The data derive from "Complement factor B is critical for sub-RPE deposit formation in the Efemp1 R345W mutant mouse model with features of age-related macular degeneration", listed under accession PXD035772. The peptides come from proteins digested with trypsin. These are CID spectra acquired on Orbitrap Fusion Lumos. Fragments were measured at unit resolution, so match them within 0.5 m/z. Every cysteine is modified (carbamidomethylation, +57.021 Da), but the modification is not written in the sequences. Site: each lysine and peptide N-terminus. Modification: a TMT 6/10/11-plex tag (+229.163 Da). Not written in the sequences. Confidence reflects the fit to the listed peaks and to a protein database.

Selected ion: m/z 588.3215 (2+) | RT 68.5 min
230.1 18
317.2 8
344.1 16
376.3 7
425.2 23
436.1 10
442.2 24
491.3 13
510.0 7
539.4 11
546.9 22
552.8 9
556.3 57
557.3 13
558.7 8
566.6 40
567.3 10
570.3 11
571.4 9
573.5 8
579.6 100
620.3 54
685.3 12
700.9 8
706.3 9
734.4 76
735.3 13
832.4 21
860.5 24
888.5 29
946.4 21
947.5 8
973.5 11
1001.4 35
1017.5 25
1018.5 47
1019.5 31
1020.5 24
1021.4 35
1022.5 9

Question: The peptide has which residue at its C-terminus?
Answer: Arginine, i.e. R.

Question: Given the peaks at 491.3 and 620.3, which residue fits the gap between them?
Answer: Difference 129.0, in line with glutamate (E) (residue mass 129.0).

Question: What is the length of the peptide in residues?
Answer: The peptide has 8 residues.

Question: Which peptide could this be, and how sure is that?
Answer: NFENPGLR
Probability: 0.99
Other contenders: none close

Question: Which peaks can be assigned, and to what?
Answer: 442.2: y4, 556.3: y5, 685.3: y6, 832.4: y7, 344.1: b1, 491.3: b2, 620.3: b3, 734.4: b4, 888.5: b6, 1001.4: b7, 425.2: y4-NH3, 706.3: a4, 973.5: a7, 579.6: prec-H2O^2, 557.3: y5+i, 735.3: b4+i

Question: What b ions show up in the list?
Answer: b1, b2, b3, b4, b6 and b7.

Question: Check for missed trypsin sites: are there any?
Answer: Count: 0.